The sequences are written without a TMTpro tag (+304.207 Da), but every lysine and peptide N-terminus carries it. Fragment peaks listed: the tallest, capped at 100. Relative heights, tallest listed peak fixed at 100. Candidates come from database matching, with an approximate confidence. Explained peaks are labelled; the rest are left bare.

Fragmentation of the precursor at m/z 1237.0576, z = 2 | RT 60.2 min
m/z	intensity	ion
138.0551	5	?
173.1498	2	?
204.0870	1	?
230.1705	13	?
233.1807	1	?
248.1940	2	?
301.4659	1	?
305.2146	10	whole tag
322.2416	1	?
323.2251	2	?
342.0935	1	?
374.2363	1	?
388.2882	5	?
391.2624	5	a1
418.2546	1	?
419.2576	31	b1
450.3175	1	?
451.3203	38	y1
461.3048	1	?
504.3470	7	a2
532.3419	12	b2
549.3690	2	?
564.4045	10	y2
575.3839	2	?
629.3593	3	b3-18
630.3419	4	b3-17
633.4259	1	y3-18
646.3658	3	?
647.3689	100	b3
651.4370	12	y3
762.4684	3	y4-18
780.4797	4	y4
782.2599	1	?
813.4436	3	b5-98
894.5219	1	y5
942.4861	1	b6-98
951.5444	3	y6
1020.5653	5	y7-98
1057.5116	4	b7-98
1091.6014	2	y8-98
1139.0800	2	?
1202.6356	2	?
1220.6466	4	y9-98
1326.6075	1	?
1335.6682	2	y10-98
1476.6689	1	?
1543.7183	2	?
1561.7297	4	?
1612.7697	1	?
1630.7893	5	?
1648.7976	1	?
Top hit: NLDPS[Phospho]EDEAS[Phospho]GNESIK [very high]
Modified residues: phosphorylation on S5 and phosphorylation on S10
Error: +2.1 ppm
Bond coverage: 9 of 15
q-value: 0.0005
Organism: Mus musculus

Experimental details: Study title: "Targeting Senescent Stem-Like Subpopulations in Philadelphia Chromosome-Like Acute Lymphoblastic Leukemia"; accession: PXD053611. The sample comes from Mus musculus. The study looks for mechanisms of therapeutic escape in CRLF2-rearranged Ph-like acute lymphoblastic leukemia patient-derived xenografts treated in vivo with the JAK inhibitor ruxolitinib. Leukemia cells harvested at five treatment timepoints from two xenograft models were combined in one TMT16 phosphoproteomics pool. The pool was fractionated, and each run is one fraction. Proteins were subjected to digestion with trypsin. Recorded with HCD fragmentation (instrument: Q Exactive HF).